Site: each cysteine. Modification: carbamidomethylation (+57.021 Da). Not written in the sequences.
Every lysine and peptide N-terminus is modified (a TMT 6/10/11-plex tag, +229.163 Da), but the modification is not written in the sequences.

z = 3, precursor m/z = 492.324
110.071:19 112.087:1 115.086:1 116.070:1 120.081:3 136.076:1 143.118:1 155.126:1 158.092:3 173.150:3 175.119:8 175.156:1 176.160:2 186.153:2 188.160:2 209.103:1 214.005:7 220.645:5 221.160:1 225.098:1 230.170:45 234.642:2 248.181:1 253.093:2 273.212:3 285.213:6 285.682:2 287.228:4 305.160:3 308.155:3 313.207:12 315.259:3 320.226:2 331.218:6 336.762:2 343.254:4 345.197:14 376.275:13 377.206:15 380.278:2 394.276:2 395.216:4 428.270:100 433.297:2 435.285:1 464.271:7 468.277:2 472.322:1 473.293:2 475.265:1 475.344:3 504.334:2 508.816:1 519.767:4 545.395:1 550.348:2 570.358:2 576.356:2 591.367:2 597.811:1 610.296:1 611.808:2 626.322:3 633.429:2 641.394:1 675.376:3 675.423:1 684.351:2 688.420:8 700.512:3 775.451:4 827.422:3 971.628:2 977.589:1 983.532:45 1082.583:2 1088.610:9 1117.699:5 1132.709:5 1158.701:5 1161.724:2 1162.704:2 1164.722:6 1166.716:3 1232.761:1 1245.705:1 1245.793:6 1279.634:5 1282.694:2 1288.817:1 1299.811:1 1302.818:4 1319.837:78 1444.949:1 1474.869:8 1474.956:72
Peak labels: 376.28 (y1 +K) | 504.33 (y2 +Q) | 591.37 (y3 +S) | 688.42 (y4 +P) | 775.45 (y5 +S) | 1132.71 (y6 +K) | 343.25 (b1 +L) | 700.51 (b2 +K) | 394.28 (b3²⁺ +S) | 971.63 (b5 +PS) | 550.35 (b6²⁺ +Q) | 315.26 (a1) | 1474.96 (prec) | 230.17 (whole tag)
Rank 1: LKSPSQK [90%]
Modifications: only the fixed ones
Formula: C58[13C]12H122N13[15N]3O17
Monoisotopic mass: 1473.9487 Da
Explained intensity: 25%
Residues whose order the peaks leave open: none

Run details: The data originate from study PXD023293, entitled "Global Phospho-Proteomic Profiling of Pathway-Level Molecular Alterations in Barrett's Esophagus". Source species: Homo sapiens. Experimental condition: material: esophageal biopsy; multiplexed: Barrett's esophagus, paired adjacent normal and non-Barrett's control biopsies. Enzyme: trypsin. MS used: Q Exactive HF-X. Fragment peaks have been charge-reduced to 1+ wherever their charge could be determined.